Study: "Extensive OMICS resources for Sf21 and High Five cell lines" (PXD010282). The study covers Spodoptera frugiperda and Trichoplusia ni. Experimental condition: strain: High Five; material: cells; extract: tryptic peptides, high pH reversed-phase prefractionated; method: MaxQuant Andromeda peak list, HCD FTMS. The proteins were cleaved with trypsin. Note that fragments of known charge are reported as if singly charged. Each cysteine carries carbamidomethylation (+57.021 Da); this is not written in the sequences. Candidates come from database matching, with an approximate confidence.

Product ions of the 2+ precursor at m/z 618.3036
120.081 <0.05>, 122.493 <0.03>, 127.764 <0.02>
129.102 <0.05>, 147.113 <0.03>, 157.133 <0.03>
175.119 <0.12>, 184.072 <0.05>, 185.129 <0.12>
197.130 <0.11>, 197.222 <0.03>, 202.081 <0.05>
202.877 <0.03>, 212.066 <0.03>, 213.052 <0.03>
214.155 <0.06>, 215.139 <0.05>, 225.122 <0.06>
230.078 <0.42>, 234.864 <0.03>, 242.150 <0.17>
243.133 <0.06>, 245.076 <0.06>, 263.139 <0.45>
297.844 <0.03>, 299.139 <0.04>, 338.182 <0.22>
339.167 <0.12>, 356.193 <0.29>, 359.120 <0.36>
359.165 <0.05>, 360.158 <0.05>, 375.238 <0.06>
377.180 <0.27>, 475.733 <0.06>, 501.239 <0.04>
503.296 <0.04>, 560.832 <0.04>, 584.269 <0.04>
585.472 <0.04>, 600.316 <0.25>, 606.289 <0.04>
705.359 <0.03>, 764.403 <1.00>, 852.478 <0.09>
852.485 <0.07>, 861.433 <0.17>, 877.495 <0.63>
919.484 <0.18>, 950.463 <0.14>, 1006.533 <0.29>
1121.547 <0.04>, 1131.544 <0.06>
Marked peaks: 175.119 = y1 | 375.238 = y3 | 503.296 = y4 | 764.403 = y6 | 877.495 = y7 | 1006.533 = y8 | 1121.547 = y9 | 230.078 = b2 | 359.120 = b3 | 600.316 = y5-NH3 | 212.066 = b2-H2O | 213.052 = b2-NH3 | 202.081 = a2 | 215.139 = EL-CO internal | 225.122 = EL-H2O internal | 243.133 = EL internal | 245.076 = DE internal | 120.081 = imm(F)
Rank 1: NDELFNQSLR [high, 99%]
Mods: none
Chemical formula: C52H82N16O19
Calculated monoisotopic mass: 1234.5942 Da
Precursor error: -1.3 ppm
Share of listed intensity explained: 52%
Bonds covered: 7 of 9
From protein: Uncharacterized protein LOC113494482 (LOC113494482, A0A7E5VK25)
Organism: Trichoplusia ni
Precursor neutral mass: 1234.593 Da
Order not fixed by the main ion series: F5-N6, S8-L9